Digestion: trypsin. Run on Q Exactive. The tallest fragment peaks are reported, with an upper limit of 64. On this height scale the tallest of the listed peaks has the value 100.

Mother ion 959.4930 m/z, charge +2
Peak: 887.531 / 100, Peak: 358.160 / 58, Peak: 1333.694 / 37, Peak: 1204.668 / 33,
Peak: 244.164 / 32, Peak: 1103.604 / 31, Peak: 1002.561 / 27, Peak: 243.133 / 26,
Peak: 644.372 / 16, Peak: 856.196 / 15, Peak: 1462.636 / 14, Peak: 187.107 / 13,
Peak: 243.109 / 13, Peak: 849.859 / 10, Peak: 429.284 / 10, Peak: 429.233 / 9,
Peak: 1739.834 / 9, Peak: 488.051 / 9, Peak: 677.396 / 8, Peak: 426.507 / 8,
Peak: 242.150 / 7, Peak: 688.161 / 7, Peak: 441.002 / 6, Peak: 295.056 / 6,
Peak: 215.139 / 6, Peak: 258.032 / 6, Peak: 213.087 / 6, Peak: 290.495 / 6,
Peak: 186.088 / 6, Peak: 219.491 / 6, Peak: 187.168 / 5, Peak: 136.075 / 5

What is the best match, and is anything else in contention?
{"LEDVQETTDPLFTGKPK": 0.99}

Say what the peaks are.
internal DP at 213.087; a(2) at 215.139; b(2) at 243.133; y(2) at 244.164; b(3) at 358.160; y(4) at 429.284; internal PLFTGK at 644.372; y(6) at 677.396; y(8) at 887.531; y(9) at 1002.561; y(10) at 1103.604; y(12) at 1333.694

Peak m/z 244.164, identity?
For m/z 244.164, the assignment is y(2): the last 2 residues (PK), charge 1+.

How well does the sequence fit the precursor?
From the calculated m/z, 959.4938, an error of -0.9 ppm follows.

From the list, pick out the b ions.
b2 and b3.

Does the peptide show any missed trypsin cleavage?
No.